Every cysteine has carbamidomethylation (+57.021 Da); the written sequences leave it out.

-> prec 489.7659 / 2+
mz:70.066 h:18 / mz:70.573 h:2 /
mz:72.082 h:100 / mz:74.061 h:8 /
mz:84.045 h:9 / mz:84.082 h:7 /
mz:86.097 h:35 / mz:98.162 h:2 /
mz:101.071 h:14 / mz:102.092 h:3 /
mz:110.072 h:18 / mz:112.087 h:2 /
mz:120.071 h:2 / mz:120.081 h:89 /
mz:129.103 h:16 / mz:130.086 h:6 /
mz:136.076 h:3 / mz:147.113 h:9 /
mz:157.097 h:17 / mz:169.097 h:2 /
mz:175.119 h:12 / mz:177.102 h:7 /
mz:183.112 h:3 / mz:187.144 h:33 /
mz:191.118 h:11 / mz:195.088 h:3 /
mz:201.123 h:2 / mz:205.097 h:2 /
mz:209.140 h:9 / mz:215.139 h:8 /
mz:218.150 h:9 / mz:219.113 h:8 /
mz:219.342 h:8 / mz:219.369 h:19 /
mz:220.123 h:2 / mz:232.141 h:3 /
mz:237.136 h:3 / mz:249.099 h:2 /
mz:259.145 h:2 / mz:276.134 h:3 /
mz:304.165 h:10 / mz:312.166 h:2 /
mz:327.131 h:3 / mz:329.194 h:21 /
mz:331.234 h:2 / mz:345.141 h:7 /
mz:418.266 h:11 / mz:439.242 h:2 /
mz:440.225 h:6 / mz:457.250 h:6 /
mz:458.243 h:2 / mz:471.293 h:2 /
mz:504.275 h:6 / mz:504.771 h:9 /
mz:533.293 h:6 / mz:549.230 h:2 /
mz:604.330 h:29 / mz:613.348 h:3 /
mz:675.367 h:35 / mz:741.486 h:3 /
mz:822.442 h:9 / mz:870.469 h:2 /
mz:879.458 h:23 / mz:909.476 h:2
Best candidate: VGFAADSIAK, 0.99
Modifications: none; Elemental formula: C44H71N11O14; Calculated monoisotopic mass: 977.5182 Da; Observed mass: 977.517 Da; Order not shown by the fragments: none
Peaks accounted for:
mz:70.066 h:18 ion:unassigned / mz:70.573 h:2 ion:unassigned /
mz:72.082 h:100 ion:immonium V / mz:74.061 h:8 ion:unassigned /
mz:84.045 h:9 ion:unassigned / mz:84.082 h:7 ion:immonium K-17 /
mz:86.097 h:35 ion:immonium L/I / mz:98.162 h:2 ion:unassigned /
mz:101.071 h:14 ion:unassigned / mz:102.092 h:3 ion:unassigned /
mz:110.072 h:18 ion:unassigned / mz:112.087 h:2 ion:unassigned /
mz:120.071 h:2 ion:unassigned / mz:120.081 h:89 ion:immonium F /
mz:129.103 h:16 ion:a2 / mz:130.086 h:6 ion:y1-17 /
mz:136.076 h:3 ion:unassigned / mz:147.113 h:9 ion:y1 /
mz:157.097 h:17 ion:b2 / mz:169.097 h:2 ion:unassigned /
mz:175.119 h:12 ion:unassigned / mz:177.102 h:7 ion:int(GF-28) /
mz:183.112 h:3 ion:unassigned / mz:187.144 h:33 ion:unassigned /
mz:191.118 h:11 ion:int(FA-28) / mz:195.088 h:3 ion:unassigned /
mz:201.123 h:2 ion:y2-17 / mz:205.097 h:2 ion:int(GF) /
mz:209.140 h:9 ion:unassigned / mz:215.139 h:8 ion:unassigned /
mz:218.150 h:9 ion:y2 / mz:219.113 h:8 ion:int(FA) /
mz:219.342 h:8 ion:unassigned / mz:219.369 h:19 ion:unassigned /
mz:220.123 h:2 ion:unassigned / mz:232.141 h:3 ion:unassigned /
mz:237.136 h:3 ion:unassigned / mz:249.099 h:2 ion:unassigned /
mz:259.145 h:2 ion:unassigned / mz:276.134 h:3 ion:int(GFA) /
mz:304.165 h:10 ion:b3 / mz:312.166 h:2 ion:unassigned /
mz:327.131 h:3 ion:unassigned / mz:329.194 h:21 ion:unassigned /
mz:331.234 h:2 ion:y3 / mz:345.141 h:7 ion:int(AADS) /
mz:418.266 h:11 ion:y4 / mz:439.242 h:2 ion:unassigned /
mz:440.225 h:6 ion:unassigned / mz:457.250 h:6 ion:unassigned /
mz:458.243 h:2 ion:unassigned / mz:471.293 h:2 ion:unassigned /
mz:504.275 h:6 ion:unassigned / mz:504.771 h:9 ion:unassigned /
mz:533.293 h:6 ion:y5 / mz:549.230 h:2 ion:unassigned /
mz:604.330 h:29 ion:y6 / mz:613.348 h:3 ion:unassigned /
mz:675.367 h:35 ion:y7 / mz:741.486 h:3 ion:unassigned /
mz:822.442 h:9 ion:y8 / mz:870.469 h:2 ion:unassigned /
mz:879.458 h:23 ion:y9 / mz:909.476 h:2 ion:unassigned

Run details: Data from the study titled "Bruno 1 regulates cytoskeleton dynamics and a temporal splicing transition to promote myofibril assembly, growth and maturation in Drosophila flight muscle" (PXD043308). Sample organism: Drosophila melanogaster. Sample details: material: flight muscle. Digest: trypsin. Spectra from Q Exactive HF, fragmentation method HCD.